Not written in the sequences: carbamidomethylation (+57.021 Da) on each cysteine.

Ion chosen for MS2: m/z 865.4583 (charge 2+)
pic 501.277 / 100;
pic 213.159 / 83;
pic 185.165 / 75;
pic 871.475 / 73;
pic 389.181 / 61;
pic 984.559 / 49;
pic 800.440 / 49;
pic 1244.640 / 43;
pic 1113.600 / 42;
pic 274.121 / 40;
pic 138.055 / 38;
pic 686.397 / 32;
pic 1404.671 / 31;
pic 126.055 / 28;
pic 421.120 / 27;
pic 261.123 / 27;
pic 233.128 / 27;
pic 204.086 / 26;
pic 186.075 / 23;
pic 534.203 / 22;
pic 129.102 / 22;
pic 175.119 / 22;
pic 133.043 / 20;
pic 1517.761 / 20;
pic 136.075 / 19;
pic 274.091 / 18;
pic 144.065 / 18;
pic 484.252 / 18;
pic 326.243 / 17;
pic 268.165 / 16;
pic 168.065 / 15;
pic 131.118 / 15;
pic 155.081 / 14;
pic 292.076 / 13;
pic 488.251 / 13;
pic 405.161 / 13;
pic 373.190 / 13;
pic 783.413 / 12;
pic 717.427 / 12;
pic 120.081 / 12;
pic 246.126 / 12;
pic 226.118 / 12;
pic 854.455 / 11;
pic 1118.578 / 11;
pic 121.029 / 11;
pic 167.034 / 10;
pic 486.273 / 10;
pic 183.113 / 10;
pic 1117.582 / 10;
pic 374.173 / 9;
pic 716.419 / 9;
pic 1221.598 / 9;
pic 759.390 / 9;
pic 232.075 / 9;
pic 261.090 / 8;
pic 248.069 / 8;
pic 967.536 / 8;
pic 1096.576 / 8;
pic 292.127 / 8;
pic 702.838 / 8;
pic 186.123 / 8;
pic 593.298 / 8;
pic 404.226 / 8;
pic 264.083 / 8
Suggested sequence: LVLCMELANGKPQTR
ID confidence: very high, 99%
Formula: C73H128N22O22S2
Precursor mass error: +0.3 ppm
Bonds covered: 11 of 14
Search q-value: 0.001
From protein: ADAMTS-like protein 2 (ADAMTSL2, Q86TH1)
Organism: Homo sapiens
Precursor neutral mass: 1728.902 Da
Residues whose order the peaks leave open: L1-V2, G10-K11, Q13-T14
Assignments: imm(C(cam)) = 133.043, y1 = 175.119, a2 = 185.165, internal GK = 186.123, b2 = 213.159, internal PQ = 226.118, internal LC-CO = 246.126, internal ME = 261.090, internal CM-CO = 264.083, internal LC = 274.121, internal CM = 292.076, b3 = 326.243, internal VLC = 373.190, internal MEL = 374.173, y3 = 404.226, internal LCM = 405.161, internal CME = 421.120, y4-NH3 = 484.252, b4 = 486.273, y4 = 501.277, internal LCME = 534.203, y6 = 686.397, y12(2+) = 702.838, y13(2+) = 759.390, y7-NH3 = 783.413, y7 = 800.440, y8-NH3 = 854.455, y8 = 871.475, y9-NH3 = 967.536, y9 = 984.559, y10-NH3 = 1096.576, y10 = 1113.600, y11 = 1244.640, y12 = 1404.671, y13 = 1517.761

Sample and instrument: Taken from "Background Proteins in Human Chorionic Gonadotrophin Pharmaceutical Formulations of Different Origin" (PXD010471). Species of origin: Homo sapiens. Digestion was done with trypsin. Instrument and fragmentation method: Q Exactive, HCD.